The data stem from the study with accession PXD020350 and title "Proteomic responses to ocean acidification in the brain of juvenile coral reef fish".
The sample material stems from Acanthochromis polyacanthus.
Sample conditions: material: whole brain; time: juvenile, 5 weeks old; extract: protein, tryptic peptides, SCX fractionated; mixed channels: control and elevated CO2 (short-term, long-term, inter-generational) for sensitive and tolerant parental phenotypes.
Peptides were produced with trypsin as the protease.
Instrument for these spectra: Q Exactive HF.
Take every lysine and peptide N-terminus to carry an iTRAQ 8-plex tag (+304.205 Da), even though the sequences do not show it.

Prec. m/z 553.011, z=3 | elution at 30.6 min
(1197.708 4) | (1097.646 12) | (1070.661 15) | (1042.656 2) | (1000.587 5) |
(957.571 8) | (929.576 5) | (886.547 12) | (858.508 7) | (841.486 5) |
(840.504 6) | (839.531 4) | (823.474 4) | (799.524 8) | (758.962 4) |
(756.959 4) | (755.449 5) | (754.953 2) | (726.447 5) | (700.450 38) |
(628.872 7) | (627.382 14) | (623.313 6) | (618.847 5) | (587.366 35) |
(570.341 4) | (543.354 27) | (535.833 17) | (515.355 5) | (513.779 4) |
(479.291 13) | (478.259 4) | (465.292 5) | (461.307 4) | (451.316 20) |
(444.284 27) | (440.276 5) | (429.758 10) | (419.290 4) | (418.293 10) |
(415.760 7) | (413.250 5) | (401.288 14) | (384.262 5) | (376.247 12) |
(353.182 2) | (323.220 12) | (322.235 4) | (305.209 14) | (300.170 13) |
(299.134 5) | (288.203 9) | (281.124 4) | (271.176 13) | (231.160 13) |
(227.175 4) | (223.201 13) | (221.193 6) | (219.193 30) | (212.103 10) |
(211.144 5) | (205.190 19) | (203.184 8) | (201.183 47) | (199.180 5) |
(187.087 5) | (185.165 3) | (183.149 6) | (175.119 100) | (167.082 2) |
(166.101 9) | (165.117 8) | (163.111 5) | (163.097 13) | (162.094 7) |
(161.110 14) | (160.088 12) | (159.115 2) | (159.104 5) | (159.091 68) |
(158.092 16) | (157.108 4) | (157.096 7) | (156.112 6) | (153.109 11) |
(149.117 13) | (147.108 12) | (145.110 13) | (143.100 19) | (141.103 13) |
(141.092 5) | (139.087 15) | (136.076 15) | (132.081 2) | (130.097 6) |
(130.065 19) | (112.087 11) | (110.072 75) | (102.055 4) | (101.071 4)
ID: RVPNSVLWLLR
Est. probability: 0.99
Molecular formula: C70[13C]7H129N22[15N]O17; Monoisotopic mass: 1656.0142 Da; Matched intensity: 42%; Bonds covered: 10 of 10; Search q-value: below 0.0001; Organism: Acanthochromis polyacanthus; Measured neutral mass: 1656.011 Da; Residues whose order the peaks leave open: none
Ion assignments:
112.087 imm. R-NH3
157.108 y1-H2O
158.092 y1-NH3
159.091 imm. W
175.119 y1
231.160 b1²⁺
271.176 y2-NH3
281.124 internal PNS-H2O
288.203 y2
299.134 internal PNS
384.262 y3-NH3
401.288 y3
429.758 b5²⁺
461.307 b1
479.291 b6²⁺
535.833 b7²⁺
543.354 b2-NH3
570.341 y4-NH3
587.366 y4
628.872 b8²⁺
700.450 y5
799.524 y6
840.504 b5-H2O
841.486 b5-NH3
858.508 b5
886.547 y7
929.576 a6
957.571 b6
1000.587 y8
1070.661 b7
1097.646 y9